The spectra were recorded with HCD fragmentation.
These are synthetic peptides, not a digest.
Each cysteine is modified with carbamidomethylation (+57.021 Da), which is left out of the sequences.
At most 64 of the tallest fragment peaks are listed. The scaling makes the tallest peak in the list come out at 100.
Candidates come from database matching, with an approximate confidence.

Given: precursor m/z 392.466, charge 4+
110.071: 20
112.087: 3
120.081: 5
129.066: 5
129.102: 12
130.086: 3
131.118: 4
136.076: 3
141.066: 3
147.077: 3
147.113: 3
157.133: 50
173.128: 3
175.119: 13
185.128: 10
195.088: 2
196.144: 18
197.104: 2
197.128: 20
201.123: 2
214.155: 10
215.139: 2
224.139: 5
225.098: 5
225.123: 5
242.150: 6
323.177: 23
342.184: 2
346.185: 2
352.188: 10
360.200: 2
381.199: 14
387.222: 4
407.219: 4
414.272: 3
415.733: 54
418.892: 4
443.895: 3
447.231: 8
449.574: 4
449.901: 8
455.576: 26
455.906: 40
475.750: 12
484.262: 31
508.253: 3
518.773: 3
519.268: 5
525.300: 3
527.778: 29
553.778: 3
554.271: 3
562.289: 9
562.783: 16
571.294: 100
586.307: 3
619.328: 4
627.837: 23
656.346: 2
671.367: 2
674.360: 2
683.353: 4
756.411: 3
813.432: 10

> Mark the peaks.
y11++ 571.294, y8++ 415.733, a2 157.133, y9++ 484.262, y10++ 527.778, y9+++ 323.177, y12++ 627.837, immonium H 110.071, y11-NH3++ 562.783, y11+++ 381.199, y1 175.119, y9-NH3++ 475.750, y8-NH3 813.432, b2 185.128, y10+++ 352.188, int(LQ-CO) 214.155, y11-H2O++ 562.289, y4 447.231, int(LQ) 242.150, y10-NH3++ 519.268, int(SH) 225.098, y7++ 387.222, y13-NH3++ 683.353, y12-NH3++ 619.328, y8-NH3++ 407.219, y12+++ 418.892, y5-NH3 586.307, y10-H2O++ 518.773, y7-NH3 756.411, immonium R-NH3 112.087, int(LS-CO) 173.128, y3 360.200, int(HG) 195.088, int(SH-CO) 197.104, int(LS) 201.123

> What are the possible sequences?
ALQLSSHGGLRSANR
Certainty: 0.99

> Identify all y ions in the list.
y1, y3, y4, y7, y8, y9, y10, y11 and y12.

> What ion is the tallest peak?
m/z 571.294 is identified as y11++, representing the last 11 residues (SSHGGLRSANR), charge 2+.